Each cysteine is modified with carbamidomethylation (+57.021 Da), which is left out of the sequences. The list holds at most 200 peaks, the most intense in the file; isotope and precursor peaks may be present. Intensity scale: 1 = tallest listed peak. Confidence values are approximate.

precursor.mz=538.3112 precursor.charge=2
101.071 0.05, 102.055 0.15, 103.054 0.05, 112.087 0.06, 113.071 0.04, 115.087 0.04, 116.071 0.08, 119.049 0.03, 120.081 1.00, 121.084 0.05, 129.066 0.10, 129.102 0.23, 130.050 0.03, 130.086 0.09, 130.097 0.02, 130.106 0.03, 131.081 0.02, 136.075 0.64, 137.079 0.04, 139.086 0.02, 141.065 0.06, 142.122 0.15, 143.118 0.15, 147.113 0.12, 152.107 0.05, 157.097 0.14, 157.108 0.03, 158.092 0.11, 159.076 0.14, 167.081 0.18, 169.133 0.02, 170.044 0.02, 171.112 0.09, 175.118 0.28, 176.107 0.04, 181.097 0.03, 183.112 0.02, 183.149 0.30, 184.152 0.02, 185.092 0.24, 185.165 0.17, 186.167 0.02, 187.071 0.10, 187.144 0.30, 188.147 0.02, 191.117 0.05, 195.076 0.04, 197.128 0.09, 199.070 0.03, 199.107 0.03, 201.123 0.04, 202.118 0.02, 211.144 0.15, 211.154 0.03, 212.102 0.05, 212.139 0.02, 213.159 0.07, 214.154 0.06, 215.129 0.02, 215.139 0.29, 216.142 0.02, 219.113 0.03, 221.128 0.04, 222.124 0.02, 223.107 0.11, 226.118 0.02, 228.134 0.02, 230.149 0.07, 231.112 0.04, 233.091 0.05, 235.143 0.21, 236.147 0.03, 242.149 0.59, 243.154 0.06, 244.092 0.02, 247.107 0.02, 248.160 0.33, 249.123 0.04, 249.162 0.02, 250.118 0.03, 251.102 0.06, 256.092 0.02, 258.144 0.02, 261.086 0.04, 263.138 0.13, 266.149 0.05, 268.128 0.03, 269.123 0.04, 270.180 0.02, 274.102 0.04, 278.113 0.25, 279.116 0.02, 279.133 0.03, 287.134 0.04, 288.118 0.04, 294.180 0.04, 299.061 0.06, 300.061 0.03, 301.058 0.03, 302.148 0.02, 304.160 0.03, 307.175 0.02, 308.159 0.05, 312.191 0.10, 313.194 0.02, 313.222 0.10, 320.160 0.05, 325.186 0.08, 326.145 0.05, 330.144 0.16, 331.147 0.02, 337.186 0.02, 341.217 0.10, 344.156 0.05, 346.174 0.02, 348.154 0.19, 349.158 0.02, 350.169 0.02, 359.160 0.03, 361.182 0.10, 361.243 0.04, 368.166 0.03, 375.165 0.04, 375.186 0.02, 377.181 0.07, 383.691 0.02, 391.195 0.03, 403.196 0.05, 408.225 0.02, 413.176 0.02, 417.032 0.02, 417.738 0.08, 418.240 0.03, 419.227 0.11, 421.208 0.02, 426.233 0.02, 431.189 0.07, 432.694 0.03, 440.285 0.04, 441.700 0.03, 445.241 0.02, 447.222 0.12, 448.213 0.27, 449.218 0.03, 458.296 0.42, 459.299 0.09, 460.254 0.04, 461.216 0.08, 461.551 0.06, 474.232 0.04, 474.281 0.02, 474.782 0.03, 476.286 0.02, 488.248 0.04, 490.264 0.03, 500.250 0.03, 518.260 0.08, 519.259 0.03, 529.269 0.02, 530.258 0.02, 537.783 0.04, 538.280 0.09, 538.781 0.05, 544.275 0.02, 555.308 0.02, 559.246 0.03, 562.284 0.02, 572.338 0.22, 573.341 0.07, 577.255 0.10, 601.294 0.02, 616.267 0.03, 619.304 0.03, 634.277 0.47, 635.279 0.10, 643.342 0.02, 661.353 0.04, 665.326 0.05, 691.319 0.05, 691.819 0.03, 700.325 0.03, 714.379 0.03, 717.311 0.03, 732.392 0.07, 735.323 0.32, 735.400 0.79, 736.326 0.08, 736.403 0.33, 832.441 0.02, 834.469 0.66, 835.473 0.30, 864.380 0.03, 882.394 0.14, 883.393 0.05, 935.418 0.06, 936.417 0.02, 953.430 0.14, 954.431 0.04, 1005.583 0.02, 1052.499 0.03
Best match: AGIVYNPITK
Confidence: very high
Alternative assignments: none
Mods: none; Theoretical neutral mass: 1074.6073 Da; Precursor mass error: +0.5 ppm; Matched intensity: 35%; Bond coverage: 8 of 9; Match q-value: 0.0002; Measured neutral mass: 1074.608 Da; Order taken from the database: A1-G2
Interpreted peaks: 147.113 [y1]; 248.160 [y2]; 361.243 [y3]; 458.296 [y4]; 572.338 [y5]; 735.400 [y6]; 834.469 [y7]; 417.738 [y7++]; 474.281 [y8++]; 129.066 [b2]; 242.149 [b3]; 341.217 [b4]; 129.102 [y1-H2O]; 130.086 [y1-NH3]; 230.149 [y2-H2O]; 440.285 [y4-H2O]; 555.308 [y5-NH3]; 601.294 [b6-NH3]; 101.071 [a2]; 214.154 [a3]; 313.222 [a4]; 270.180 [int(GIV)]; 325.186 [int(NPI)]; 375.165 [int(YNP)]; 377.181 [int(VYN)]; 426.233 [int(NPIT)]; 474.232 [int(VYNP)]; 488.248 [int(YNPI)]; 490.264 [int(IVYN)]; 136.075 [Imm-Y]; 137.079 [Imm-Y iso1]; 243.154 [b3 iso1]; 249.162 [y2 iso1]; 418.240 [y7++ iso1]; 459.299 [y4 iso1]; 573.341 [y5 iso1]; 736.403 [y6 iso1]; 835.473 [y7 iso1]
Probable co-eluting peptide: ITPSYVAFTGESGER (3+, m/z 538.60): 175.118 [y1]; 215.139 [b2]; 304.160 [y2]; 312.191 [b3]; 361.182 [y3]; 448.213 [y4]; 562.284 [b5]; 577.255 [y5]; 634.277 [y6]; 661.353 [b6]; 732.392 [b7]; 735.323 [y7]; 882.394 [y8]; 953.430 [y9]; 1052.499 [y10]

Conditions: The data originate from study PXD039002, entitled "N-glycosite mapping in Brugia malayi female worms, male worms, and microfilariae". Sample source (organism): Brugia malayi. Conditions of this sample: material: whole worms; time: adult male; treatment: PNGase F deglycosylation in 18O water; extract: total tryptic peptides (no enrichment). Proteins were digested with trypsin. Spectra from Q Exactive.